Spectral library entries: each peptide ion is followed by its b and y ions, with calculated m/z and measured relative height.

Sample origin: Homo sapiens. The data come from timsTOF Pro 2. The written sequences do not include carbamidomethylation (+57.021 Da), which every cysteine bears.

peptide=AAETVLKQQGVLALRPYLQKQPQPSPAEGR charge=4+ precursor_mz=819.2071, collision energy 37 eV
    [232.140,100] = y2
    [272.124,44] = b3
    [373.172,69] = b4
    [469.738,55] = y9(2+)
    [472.240,17] = b5
    [529.273,50] = y5
    [585.324,83] = b6
    [597.815,36] = y11(2+)
    [655.377,69] = b13(2+)
    [713.358,94] = y7
    [841.416,33] = y8
    [841.478,19] = b8
    [938.469,86] = y9
    [976.570,17] = b18(2+)
    [1026.558,70] = b10
    [1040.599,16] = b19(2+)
    [1066.528,75] = y10
    [1104.647,17] = b20(2+)
    [1153.142,81] = y21(2+)
    [1168.676,42] = b21(2+)

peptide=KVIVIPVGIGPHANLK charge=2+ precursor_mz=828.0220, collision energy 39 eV
    [341.255,21] = b3
    [374.240,36] = y3
    [440.323,24] = b4
    [445.277,14] = y4
    [553.407,100] = b5
    [736.410,52] = y7
    [806.550,21] = b8
    [849.494,11] = y8
    [906.516,55] = y9
    [919.634,35] = b9
    [1005.584,10] = y10
    [1102.637,29] = y11
    [1215.721,13] = y12
    [1281.804,12] = b13
    [1314.789,11] = y13
    [1427.873,12] = y14

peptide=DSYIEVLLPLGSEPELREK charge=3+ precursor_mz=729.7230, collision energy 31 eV
    [366.130,18] = b3
    [479.214,15] = b4
    [522.770,17] = y9(2+)
    [579.312,7] = y10(2+)
    [608.256,20] = b5
    [627.838,64] = y11(2+)
    [684.380,50] = y12(2+)
    [707.325,7] = b6
    [740.922,28] = y13(2+)
    [771.436,15] = y6
    [790.456,36] = y14(2+)
    [854.978,100] = y15(2+)
    [911.520,22] = y16(2+)
    [933.493,15] = b8
    [987.511,14] = y8
    [993.051,34] = y17(2+)
    [1044.532,15] = y9
    [1254.669,6] = y11